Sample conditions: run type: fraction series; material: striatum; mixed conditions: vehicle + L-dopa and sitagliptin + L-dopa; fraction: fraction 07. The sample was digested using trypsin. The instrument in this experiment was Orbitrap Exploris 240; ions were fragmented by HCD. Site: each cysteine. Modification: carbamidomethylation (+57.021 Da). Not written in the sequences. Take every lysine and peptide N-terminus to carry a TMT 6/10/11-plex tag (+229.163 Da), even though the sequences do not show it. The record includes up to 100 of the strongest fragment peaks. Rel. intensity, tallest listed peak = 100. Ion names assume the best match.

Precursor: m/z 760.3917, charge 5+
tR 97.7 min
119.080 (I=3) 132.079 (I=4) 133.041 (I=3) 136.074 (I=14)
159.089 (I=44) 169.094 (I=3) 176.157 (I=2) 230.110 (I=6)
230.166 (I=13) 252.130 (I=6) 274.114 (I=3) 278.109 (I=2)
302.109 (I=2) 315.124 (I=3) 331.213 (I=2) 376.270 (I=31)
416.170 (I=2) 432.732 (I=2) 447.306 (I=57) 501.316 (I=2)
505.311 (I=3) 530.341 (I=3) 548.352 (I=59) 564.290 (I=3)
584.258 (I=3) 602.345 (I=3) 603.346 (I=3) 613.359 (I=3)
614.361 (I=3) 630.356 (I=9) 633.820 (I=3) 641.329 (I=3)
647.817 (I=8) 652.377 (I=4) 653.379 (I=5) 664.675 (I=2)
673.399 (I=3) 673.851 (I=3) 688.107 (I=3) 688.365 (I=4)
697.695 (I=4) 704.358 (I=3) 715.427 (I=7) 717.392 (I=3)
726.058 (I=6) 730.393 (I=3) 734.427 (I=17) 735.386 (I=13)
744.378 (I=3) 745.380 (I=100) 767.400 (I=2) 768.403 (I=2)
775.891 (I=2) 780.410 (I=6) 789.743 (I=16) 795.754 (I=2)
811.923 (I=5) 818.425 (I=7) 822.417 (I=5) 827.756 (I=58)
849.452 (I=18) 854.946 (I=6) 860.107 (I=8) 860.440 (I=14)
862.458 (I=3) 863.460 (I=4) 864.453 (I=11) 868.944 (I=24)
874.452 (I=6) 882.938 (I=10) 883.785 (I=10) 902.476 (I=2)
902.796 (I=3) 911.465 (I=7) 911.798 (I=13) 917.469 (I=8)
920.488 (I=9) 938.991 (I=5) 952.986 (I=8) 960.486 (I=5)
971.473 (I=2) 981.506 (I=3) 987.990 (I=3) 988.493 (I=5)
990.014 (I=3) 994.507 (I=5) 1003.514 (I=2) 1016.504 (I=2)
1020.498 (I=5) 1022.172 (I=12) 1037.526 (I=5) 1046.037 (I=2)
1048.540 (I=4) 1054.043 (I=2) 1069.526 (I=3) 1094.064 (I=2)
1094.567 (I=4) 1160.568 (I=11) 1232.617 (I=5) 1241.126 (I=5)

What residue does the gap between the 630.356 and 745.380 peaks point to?
The distance between the peaks is 115.024, which fits the residue mass of aspartate (D), 115.027.

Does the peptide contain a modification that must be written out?
The answer is no.

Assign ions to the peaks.
376.270 [y1 +K]; 447.306 [y2 +A]; 548.352 [y3 +T]; 734.427 [y4 +W]; 849.452 [y5 +D]; 920.488 [y6 +A]; 1048.540 [y7 +Q]; 331.213 [b1 +T]; 501.316 [b3 +GL]; 630.356 [b4 +E]; 745.380 [b5 +D]; 971.473 [b7 +PE]; 564.290 [b8(2+) +R]; 775.891 [b11(2+) +YLF]; 882.938 [b13(2+) +VD]; 664.675 [b15(3+) +RA]; 1046.037 [b16(2+) +V]; 697.695 [b16(3+)]; 735.386 [b17(3+) +I]; 789.743 [b18(3+) +Y]; 1241.126 [b19(2+) +N]; 827.756 [b19(3+)]; 860.107 [b20(3+) +P]; 883.785 [b21(3+) +A]; 917.469 [b22(3+) +T]; 1022.172 [b25(3+) +QAD]; 530.341 [y3-H2O]; 902.476 [y6-H2O]; 987.990 [b15-NH3(2+)]; 1037.526 [b16-NH3(2+)]; 1094.064 [b17-NH3(2+)]; 1232.617 [b19-NH3(2+)]; 169.094 [PA internal]; 230.110 [TQ internal]; 274.114 [DW-CO internal]; 278.109 [YN internal]; 302.109 [DW internal]; 315.124 [QAD internal]; 416.170 [TQAD internal]; 584.258 [PATQAD internal]; 136.074 [immonium Y]; 159.089 [immonium W]; 230.166 [whole tag]; 860.440 [b20(3+)+i]; 988.493 [b15-NH3(2+)+i]; 1094.567 [b17-NH3(2+)+i]

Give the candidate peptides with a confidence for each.
TGLEDPERYLFVDRAVIYNPATQADWTAK (prob. 99%)
Apparently also in the isolation window: MQLIM(+15.99)LCYNPDFEK, charge 3, m/z 759.38; its peaks: 505.311 [y2]; 602.345 [b3]; 652.377 [y3]; 715.427 [b4]; 767.400 [y4]; 862.458 [b5]; 864.453 [y5]